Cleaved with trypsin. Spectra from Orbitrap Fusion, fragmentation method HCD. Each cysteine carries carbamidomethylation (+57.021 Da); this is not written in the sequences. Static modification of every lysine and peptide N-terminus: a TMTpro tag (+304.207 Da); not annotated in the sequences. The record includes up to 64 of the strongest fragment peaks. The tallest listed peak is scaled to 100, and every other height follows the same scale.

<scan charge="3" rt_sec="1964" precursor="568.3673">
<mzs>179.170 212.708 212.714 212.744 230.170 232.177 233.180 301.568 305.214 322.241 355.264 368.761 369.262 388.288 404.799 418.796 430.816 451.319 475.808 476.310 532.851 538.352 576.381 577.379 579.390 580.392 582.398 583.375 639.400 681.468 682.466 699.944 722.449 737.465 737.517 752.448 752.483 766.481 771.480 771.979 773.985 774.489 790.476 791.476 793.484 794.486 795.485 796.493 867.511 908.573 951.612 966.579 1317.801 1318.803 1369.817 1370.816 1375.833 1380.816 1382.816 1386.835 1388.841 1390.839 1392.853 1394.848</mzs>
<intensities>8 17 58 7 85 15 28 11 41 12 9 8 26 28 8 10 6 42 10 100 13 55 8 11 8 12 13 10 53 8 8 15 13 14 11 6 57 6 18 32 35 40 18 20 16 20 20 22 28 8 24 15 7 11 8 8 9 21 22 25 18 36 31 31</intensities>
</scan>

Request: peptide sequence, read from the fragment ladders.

The 3+ precursor ion, m/z 568.3673, has neutral mass 1702.080 Da.

Take water plus a proton (19.018) as the start and read the y series from the C-terminus:
y1 451.319: +432.301 = K(+304.21)
y2 538.352: +87.033 = S
y3 639.400: +101.048 = T
y4 752.483: +113.083 = L/I
y5 867.511: +115.028 = D
y6 966.579: +99.068 = V
From the last y ion up to MH+: 736.51 = K(+304.21) with the terminal +304.21

b series, N-terminal end first, starting from the mass of a proton (1.007):
b1 737.517: +736.510 = K(+304.21) with the terminal +304.21
b3 951.612: +214.095 = a gap that fits D + V (order open)

Sequence matched: KVDITSK (theoretical mass 1702.081 Da). The mass differences alone cannot distinguish L from I.

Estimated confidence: 99%
Fragment matches: 305.214: tag ion; 369.262: b1++; 418.796: b2++; 451.319: y1; 476.310: b3++; 532.851: b4++; 538.352: y2; 583.375: b5++; 639.400: y3; 737.517: b1; 752.483: y4; 867.511: y5; 951.612: b3; 966.579: y6